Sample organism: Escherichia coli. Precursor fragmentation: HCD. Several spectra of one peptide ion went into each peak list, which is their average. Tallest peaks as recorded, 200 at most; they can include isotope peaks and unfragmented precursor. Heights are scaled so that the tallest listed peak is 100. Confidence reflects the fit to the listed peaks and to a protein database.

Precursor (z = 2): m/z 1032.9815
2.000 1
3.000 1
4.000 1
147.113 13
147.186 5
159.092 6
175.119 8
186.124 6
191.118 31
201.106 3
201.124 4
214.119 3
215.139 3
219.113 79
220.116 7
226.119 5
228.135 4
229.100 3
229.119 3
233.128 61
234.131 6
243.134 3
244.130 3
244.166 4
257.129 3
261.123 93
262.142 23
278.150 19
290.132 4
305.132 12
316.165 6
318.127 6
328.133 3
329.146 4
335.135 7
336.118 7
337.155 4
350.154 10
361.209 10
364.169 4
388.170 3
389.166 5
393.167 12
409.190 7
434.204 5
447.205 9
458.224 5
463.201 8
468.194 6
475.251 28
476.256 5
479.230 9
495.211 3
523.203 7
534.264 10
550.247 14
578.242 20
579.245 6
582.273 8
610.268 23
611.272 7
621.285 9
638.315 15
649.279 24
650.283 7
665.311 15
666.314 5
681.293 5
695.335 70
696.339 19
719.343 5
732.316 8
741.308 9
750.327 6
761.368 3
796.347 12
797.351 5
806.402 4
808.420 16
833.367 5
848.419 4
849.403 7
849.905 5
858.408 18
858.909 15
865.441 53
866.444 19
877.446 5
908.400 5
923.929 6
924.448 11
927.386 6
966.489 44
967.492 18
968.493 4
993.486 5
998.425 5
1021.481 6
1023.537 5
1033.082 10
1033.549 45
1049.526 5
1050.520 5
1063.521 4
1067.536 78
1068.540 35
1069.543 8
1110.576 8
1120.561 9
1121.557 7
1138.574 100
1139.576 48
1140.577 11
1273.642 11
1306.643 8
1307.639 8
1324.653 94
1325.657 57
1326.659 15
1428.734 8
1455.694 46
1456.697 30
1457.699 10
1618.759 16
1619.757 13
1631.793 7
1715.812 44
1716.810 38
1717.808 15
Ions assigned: [(147.113, "y1 +K"), (262.142, "y2 +D"), (361.209, "y3 +V"), (475.251, "y4 +N"), (638.315, "y5 +Y"), (695.335, "y6 +G"), (808.420, "y7 +I"), (865.441, "y8 +G"), (966.489, "y9 +T"), (1067.536, "y10 +T"), (1138.574, "y11 +A"), (1324.653, "y12 +W"), (1455.694, "y13 +M"), (1618.759, "y14 +Y"), (1715.812, "y15 +P"), (858.408, "y15^2+"), (923.929, "y16^2+ +M"), (219.113, "b2 +FA"), (350.154, "b3 +M"), (447.205, "b4 +P"), (610.268, "b5 +Y"), (741.308, "b6 +M"), (927.386, "b7 +W"), (998.425, "b8 +A"), (244.130, "y2-H2O"), (458.224, "y4-NH3"), (621.285, "y5-NH3"), (848.419, "y8-NH3"), (1049.526, "y10-H2O"), (1120.561, "y11-H2O"), (1306.643, "y12-H2O"), (719.343, "y13-H2O^2+"), (849.403, "y15-H2O^2+"), (191.118, "a2"), (582.273, "a5"), (186.124, "internal-NV-CO"), (201.106, "internal-MP-CO"), (214.119, "internal-NV"), (228.135, "internal-GIG"), (229.100, "internal-MP"), (233.128, "internal-PY-CO"), (261.123, "internal-PY"), (290.132, "internal-MW-CO"), (318.127, "internal-MW"), (329.146, "internal-NVD"), (335.135, "internal-GYN"), (389.166, "internal-MWA"), (434.204, "internal-GYNV"), (463.201, "internal-AMPY"), (523.203, "internal-MPYM"), (578.242, "internal-PYMW"), (649.279, "internal-PYMWA"), (750.327, "internal-PYMWAT"), (159.092, "Imm-W"), (220.116, "b2 iso1"), (234.131, "internal-PY-CO iso1"), (476.256, "y4 iso1"), (579.245, "internal-PYMW iso1"), (611.272, "b5 iso1"), (650.283, "internal-PYMWA iso1"), (696.339, "y6 iso1"), (849.905, "y15-H2O^2+ iso1"), (858.909, "y15^2+ iso1"), (866.444, "y8 iso1"), (967.492, "y9 iso1"), (968.493, "y9 iso2"), (1050.520, "y10-H2O iso1"), (1068.540, "y10 iso1"), (1069.543, "y10 iso2"), (1121.557, "y11-H2O iso1"), (1139.576, "y11 iso1"), (1140.577, "y11 iso2"), (1307.639, "y12-H2O iso1"), (1325.657, "y12 iso1"), (1326.659, "y12 iso2"), (1456.697, "y13 iso1"), (1457.699, "y13 iso2"), (1619.757, "y14 iso1"), (1716.810, "y15 iso1"), (1717.808, "y15 iso2")]
Proposed peptide: FAMPYMWATTGIGYNVDK [99%]
Molecular formula: C96H137N21O26S2 | Stretches of unproven order: F1-A2